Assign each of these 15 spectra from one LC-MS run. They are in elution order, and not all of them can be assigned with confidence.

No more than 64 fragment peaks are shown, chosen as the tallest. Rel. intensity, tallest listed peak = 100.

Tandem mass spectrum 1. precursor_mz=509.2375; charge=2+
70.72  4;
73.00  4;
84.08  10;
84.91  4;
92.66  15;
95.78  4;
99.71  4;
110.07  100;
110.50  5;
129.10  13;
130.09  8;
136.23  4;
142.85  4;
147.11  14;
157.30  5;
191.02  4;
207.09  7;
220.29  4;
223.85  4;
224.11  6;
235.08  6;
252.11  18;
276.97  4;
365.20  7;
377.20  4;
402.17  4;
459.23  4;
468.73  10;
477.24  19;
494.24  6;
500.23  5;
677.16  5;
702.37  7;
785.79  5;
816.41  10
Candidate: HNLEM[Oxidation]TEK
Match probability: 99%
Fragment ions: 110.07 [imm H]; 477.24 [p-CH4SO++]; 252.11 [b(2)]; 147.11 [y(1)]; 129.10 [y(1)-H2O]; 84.08 [imm K-NH3]; 816.41 [y(7)-CH4SO]; 130.09 [y(1)-NH3]; 365.20 [b(3)]; 702.37 [y(6)-CH4SO]; 235.08 [b(2)-NH3]; 224.11 [a(2)]; 494.24 [b(4)]; 500.23 [p-H2O++]; 377.20 [y(3)]

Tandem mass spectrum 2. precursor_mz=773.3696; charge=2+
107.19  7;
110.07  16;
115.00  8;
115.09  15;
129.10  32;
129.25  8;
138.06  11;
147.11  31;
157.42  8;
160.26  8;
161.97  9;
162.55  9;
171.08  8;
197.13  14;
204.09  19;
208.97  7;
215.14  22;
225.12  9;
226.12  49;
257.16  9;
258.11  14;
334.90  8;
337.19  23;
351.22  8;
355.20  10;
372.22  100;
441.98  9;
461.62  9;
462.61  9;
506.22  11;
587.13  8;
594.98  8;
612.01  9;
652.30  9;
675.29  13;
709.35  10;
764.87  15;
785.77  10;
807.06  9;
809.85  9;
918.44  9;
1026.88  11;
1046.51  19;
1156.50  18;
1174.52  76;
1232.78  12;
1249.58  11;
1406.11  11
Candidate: ELQEQMSRGDPQK
Match probability: 90%
Fragment ions: 372.22 [y(3)]; 1174.52 [b(10)]; 129.10 [y(1)-H2O]; 147.11 [y(1)]; 215.14 [a(2)]; 1046.51 [y(9)]; 1156.50 [b(10)-H2O]; 355.20 [y(3)-NH3]; 225.12 [b(2)-H2O]; 257.16 [y(2)-H2O]; 652.30 [y(11)++]; 918.44 [y(8)]

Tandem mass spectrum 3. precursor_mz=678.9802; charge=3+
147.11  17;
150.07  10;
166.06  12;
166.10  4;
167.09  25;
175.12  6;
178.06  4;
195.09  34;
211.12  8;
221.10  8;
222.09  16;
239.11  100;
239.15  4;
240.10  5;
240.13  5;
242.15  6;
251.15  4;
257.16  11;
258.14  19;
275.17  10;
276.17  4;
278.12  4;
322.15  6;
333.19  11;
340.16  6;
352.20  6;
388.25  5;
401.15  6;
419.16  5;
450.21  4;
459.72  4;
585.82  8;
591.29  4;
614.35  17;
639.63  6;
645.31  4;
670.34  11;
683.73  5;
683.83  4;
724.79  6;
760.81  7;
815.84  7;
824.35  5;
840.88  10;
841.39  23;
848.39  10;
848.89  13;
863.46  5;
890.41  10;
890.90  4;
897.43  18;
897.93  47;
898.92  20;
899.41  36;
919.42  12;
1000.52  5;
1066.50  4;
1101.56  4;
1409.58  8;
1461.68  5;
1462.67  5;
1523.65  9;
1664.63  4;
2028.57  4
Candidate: THTAEEC[Carbamidomethyl]RNDYAAQLQK
Match probability: 90%
Fragment ions: 239.11 [b(2)]; 899.41 [y(15)++ isotope]; 898.92 [y(15)++]; 258.14 [y(2)-NH3]; 147.11 [y(1)]; 848.89 [y(14)++ isotope]; 257.16 [y(2)-H2O]; 275.17 [y(2)]; 890.41 [y(15)-NH3++]; 848.39 [y(14)++]; 211.12 [a(2)]; 221.10 [b(2)-H2O]; 724.79 [b(12)++]; 322.15 [b(3)-H2O]; 340.16 [b(3)]; 388.25 [y(3)]; 824.35 [b(14)++]; 683.83 [y(11)++]

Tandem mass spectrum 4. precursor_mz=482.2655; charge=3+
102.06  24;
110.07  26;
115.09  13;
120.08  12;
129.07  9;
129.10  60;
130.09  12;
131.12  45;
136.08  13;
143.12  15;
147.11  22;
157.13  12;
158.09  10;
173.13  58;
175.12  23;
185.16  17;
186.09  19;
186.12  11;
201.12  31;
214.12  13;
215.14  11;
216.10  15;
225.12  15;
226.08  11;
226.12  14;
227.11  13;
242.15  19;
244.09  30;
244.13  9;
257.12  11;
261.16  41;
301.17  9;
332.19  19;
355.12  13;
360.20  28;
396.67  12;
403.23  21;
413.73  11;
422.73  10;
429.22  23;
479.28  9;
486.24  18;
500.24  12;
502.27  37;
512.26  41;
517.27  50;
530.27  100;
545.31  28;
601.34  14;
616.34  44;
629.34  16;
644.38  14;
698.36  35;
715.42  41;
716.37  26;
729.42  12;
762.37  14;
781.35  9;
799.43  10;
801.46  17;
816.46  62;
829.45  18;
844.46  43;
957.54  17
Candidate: TILC[Carbamidomethyl]KEVPSGNVK
Match probability: 90%
Fragment ions: 129.10 [y(1)-H2O]; 616.34 [b(5)]; 844.46 [b(7)]; 102.06 [imm E]; 147.11 [y(1)]; 829.45 [y(8)]; 957.54 [y(9)]; 601.34 [y(6)]; 130.09 [y(1)-NH3]; 413.73 [b(7)-H2O++]; 215.14 [b(2)]; 422.73 [b(7)++]; 244.13 [y(5)-NH3++]; 479.28 [y(9)++]; 301.17 [y(6)++]

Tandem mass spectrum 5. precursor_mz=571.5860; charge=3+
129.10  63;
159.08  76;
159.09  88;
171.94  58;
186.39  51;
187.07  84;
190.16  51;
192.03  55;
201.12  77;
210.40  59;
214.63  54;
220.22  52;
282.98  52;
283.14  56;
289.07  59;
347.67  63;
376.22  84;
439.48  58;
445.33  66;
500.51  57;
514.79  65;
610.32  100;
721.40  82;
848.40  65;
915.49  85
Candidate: GEADAMAVDGGEAYTAGK
Match probability: 60%
Lower-ranked matches: other (40%)
Fragment ions: 610.32 [y(6)]; 376.22 [y(4)]; 187.07 [b(2)]; 159.08 [a(2)]; 129.10 [y(1)-H2O]

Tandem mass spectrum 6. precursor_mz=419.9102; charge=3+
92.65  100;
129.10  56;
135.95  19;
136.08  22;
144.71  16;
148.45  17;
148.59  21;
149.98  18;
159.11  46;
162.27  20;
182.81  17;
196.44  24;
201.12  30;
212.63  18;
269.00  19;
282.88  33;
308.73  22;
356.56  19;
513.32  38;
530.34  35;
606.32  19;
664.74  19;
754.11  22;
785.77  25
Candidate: KKDQEVNGVLK
Match probability: 60%
Lower-ranked matches: other (40%)
Fragment ions: 129.10 [b(2)++]; 530.34 [y(5)]

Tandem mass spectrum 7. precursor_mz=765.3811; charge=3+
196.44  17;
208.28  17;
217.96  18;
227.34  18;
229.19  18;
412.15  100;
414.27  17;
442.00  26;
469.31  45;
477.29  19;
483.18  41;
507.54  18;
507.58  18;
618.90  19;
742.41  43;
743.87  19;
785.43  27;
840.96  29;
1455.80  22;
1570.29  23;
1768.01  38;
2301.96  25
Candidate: [Gln->pyro-Glu]-QGQDAMPTPNSAMSALNKPPKK
Match probability: 60%
Lower-ranked matches: other (40%)
Fragment ions: 412.15 [b(4)]; 469.31 [y(4)]; 483.18 [b(5)]; 840.96 [y(16)++]

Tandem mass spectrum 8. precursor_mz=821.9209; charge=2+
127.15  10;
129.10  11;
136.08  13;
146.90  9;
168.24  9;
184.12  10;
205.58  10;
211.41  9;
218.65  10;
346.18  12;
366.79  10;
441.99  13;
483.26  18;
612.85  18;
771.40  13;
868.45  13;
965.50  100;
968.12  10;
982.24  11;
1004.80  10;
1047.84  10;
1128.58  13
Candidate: LLQC[Carbamidomethyl]YPPPEDAALR
Match probability: 90%
Fragment ions: 965.50 [y(9)]; 483.26 [y(9)++]; 136.08 [imm Y]; 868.45 [y(8)]; 1128.58 [y(10)]; 771.40 [y(7)]

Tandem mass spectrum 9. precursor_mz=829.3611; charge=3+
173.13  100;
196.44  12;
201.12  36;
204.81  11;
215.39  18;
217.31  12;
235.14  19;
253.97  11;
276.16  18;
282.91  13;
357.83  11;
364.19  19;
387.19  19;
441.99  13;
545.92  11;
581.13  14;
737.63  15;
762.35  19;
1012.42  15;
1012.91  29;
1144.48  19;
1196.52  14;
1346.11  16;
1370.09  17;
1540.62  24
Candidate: SLYVAEFHSSGGDC[Carbamidomethyl]DVEEVEEK
Match probability: 60%
Lower-ranked matches: other (40%)
Fragment ions: 173.13 [a(2)]; 201.12 [b(2)]; 1012.91 [y(18)++ isotope]; 364.19 [b(3)]; 387.19 [y(3)-H2O]; 762.35 [y(6)]; 276.16 [y(2)]; 1012.42 [y(18)++]

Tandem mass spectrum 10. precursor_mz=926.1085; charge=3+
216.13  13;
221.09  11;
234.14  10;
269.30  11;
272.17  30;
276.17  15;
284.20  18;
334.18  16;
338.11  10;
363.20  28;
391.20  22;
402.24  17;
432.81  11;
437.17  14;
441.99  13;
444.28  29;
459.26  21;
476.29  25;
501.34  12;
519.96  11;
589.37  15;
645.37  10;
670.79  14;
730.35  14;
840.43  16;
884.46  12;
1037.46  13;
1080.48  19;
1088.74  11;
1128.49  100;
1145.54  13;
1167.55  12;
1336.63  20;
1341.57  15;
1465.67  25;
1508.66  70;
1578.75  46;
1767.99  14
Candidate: LGYGLLSGEYSKPAPDPGDENGASEPR
Match probability: 90%
Fragment ions: 1128.49 [y(11)]; 1508.66 [y(15)]; 272.17 [y(2)]; 363.20 [a(4)]; 391.20 [b(4)]; 1080.48 [y(21)++]; 284.20 [int(GLL)]; 334.18 [b(3)]; 670.79 [y(13)++]; 437.17 [int(SGEY)]; 730.35 [y(7)]

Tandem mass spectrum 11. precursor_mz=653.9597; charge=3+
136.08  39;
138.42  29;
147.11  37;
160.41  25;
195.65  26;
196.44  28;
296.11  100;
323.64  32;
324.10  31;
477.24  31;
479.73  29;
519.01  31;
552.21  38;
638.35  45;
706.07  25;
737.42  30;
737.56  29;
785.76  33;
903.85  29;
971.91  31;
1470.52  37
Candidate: C[Carbamidomethyl]YLDPDTENDVSYGALK
Match probability: 90%
Fragment ions: 296.11 [a(2)]; 638.35 [y(6)]; 136.08 [imm Y]; 552.21 [b(4)]; 147.11 [y(1)]; 324.10 [b(2)]; 737.42 [y(7)]

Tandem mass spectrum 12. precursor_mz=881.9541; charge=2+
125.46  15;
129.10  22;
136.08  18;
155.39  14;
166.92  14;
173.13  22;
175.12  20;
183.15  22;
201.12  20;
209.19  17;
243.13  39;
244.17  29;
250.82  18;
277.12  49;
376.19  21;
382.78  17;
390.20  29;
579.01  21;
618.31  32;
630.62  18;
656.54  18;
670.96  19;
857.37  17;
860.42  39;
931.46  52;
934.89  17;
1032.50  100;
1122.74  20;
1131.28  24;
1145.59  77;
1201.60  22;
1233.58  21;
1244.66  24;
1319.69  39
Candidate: ELFEVITAGNVQEASR
Match probability: 98%
Fragment ions: 1032.50 [y(10)]; 1145.59 [y(11)]; 931.46 [y(9)]; 277.12 [int(FE)]; 860.42 [y(8)]; 243.13 [b(2)]; 618.31 [b(5)]; 390.20 [b(3)]; 1244.66 [y(12)]; 376.19 [int(FEV)]; 175.12 [y(1)]

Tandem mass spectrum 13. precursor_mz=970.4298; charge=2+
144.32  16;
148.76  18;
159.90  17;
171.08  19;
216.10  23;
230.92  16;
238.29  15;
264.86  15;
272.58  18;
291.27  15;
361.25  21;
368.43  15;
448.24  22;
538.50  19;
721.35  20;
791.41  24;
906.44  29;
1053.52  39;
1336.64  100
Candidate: GSTNEDPWFDSDEVLTK
Match probability: 90%
Fragment ions: 1336.64 [y(11)]; 1053.52 [y(9)]; 906.44 [y(8)]; 791.41 [y(7)]; 216.10 [int(TN)]; 361.25 [y(3)]

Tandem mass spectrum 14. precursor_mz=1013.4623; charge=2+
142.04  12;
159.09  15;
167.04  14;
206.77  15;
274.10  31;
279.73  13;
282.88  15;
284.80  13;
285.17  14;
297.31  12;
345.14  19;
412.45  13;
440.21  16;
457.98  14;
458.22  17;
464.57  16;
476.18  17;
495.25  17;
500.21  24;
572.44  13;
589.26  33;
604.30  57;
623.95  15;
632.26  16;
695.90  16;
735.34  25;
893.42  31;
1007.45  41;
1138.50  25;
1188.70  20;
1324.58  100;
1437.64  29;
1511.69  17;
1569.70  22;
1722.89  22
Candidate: LASDAMIWMNSAMNQQSK
Match probability: 90%
Fragment ions: 1324.58 [y(11)]; 604.30 [y(5)]; 1007.45 [y(9)]; 589.26 [b(6)]; 274.10 [int(ASD)]; 893.42 [y(8)]; 1138.50 [y(10)]; 735.34 [y(6)]; 345.14 [int(ASDA)]; 458.22 [b(5)]; 440.21 [b(5)-H2O]; 159.09 [imm W]

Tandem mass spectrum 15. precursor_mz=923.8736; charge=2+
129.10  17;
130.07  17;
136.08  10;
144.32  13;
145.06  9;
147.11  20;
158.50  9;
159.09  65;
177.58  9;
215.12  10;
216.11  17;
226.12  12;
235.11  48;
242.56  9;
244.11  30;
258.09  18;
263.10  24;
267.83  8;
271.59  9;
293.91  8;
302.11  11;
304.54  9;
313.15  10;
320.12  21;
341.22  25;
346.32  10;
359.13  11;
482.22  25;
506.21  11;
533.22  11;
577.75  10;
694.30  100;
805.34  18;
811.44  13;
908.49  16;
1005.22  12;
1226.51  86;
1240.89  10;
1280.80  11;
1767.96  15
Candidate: DFGWDPC[Carbamidomethyl]FQPDGYDK
Match probability: 99%
Fragment ions: 694.30 [y(6)]; 1226.51 [y(10)]; 159.09 [imm W]; 235.11 [a(2)]; 244.11 [int(GW)]; 482.22 [y(4)]; 263.10 [b(2)]; 320.12 [b(3)]; 147.11 [y(1)]; 258.09 [int(PC[Carbamidomethyl])]; 805.34 [y(7)-NH3]; 129.10 [y(1)-H2O]; 216.11 [int(GW-CO)]; 226.12 [int(QP)]; 533.22 [int(PC[Carbamidomethyl]FQ)]; 302.11 [b(3)-H2O]; 359.13 [int(GWD)]; 506.21 [b(4)]; 136.08 [imm Y]

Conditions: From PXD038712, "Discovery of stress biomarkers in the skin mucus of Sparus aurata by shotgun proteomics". The sample analysed here came from Sparus aurata. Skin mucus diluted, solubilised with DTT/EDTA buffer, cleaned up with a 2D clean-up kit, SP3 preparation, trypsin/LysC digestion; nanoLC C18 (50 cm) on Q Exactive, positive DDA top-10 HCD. Sample details: material: skin mucus; treatment: hypoxia. Protease for the digest: trypsin. Instrument for these spectra: Q Exactive.